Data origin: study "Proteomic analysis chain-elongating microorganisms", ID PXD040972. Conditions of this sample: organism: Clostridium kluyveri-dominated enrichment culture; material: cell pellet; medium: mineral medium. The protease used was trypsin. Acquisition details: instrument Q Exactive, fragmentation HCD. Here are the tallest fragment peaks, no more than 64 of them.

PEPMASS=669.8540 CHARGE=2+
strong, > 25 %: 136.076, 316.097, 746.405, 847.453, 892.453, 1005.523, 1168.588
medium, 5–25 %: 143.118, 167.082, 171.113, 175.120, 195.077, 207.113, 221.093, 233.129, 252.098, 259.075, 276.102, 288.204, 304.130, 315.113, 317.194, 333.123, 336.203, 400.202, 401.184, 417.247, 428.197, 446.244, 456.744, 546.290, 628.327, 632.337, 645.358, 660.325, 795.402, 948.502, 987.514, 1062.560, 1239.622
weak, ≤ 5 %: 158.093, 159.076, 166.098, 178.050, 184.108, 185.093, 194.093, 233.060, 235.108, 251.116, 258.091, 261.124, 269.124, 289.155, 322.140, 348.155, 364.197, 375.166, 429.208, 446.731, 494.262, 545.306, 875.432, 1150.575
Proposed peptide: VAYGTTTVEEIR (good, 90%)
Modified residues: none
Monoisotopic mass: 1337.6827 Da
Mass error: +8.0 ppm
Intensity explained: 51%
Bonds covered: 11 of 11
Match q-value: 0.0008
Measured neutral mass: 1337.693 Da
Order not fixed by the main ion series: none
What each peak is:
immonium Y 136.076
a2 143.118
y1-NH3 158.093
int. GT 159.076
b2 171.113
y1 175.120
int. AY-CO 207.113
int. YG 221.093
int. AY 235.108
y2 288.204
int. YGT-H2O 304.130
int. YGT 322.140
y3 417.247
y9-H2O++ 494.262
y4 546.290
y5-NH3 628.327
y5 645.358
y6 746.405
y7 847.453
y8 948.502
y9-H2O 987.514
y9 1005.523
y10-H2O 1150.575
y10 1168.588
y11 1239.622
Probably co-isolated: QM[Oxidation]GLPYSVEAAR, 2+, precursor 669.33. Ions: b2 276.102, y3 317.194, b3 333.123, y5 545.306, y6 632.337, y7 795.402, y8 892.453, y10 1062.560